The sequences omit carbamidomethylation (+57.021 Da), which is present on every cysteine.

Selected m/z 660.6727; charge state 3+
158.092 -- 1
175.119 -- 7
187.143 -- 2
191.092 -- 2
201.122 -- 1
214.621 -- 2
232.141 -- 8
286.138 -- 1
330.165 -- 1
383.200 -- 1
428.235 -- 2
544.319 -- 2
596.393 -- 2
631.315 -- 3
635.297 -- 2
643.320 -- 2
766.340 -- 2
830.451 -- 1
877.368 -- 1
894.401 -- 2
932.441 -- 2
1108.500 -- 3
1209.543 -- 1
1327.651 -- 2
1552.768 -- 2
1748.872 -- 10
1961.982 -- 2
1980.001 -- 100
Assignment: RRDPQAGPGLATEGGVADGR (prob. 90%)
Modified residues: none
Formula: C80H134N30O29
Share of listed intensity explained: 84%
Taxon: Streptomyces rimosus
Stretches of unproven order: R1-D3, P4-Q5, A6-L10, A11-E13, G14-D18
Annotated peaks:
158.092 -- 1 = y1-NH3
175.119 -- 7 = y1
187.143 -- 2 = unassigned
191.092 -- 2 = unassigned
201.122 -- 1 = unassigned
214.621 -- 2 = b3²⁺
232.141 -- 8 = y2
286.138 -- 1 = int. VAD
330.165 -- 1 = unassigned
383.200 -- 1 = unassigned
428.235 -- 2 = b3
544.319 -- 2 = unassigned
596.393 -- 2 = unassigned
631.315 -- 3 = y7
635.297 -- 2 = unassigned
643.320 -- 2 = unassigned
766.340 -- 2 = unassigned
830.451 -- 1 = unassigned
877.368 -- 1 = unassigned
894.401 -- 2 = unassigned
932.441 -- 2 = y10
1108.500 -- 3 = unassigned
1209.543 -- 1 = unassigned
1327.651 -- 2 = y15
1552.768 -- 2 = y17
1748.872 -- 10 = b18
1961.982 -- 2 = unassigned
1980.001 -- 100 = precursor

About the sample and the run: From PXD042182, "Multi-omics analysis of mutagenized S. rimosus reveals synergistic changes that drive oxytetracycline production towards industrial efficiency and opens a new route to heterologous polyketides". Material from Streptomyces rimosus subsp. rimosus was analysed. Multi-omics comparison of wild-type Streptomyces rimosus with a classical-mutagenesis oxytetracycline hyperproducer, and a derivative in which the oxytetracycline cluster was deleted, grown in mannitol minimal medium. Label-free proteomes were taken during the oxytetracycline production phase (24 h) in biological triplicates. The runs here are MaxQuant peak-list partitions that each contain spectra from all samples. Sample conditions: material: cells. Proteolysis was carried out with trypsin. Mass spectrometer used: Q Exactive HF. The peak lists were processed by MaxQuant, which moves fragments of known charge to their 1+ m/z.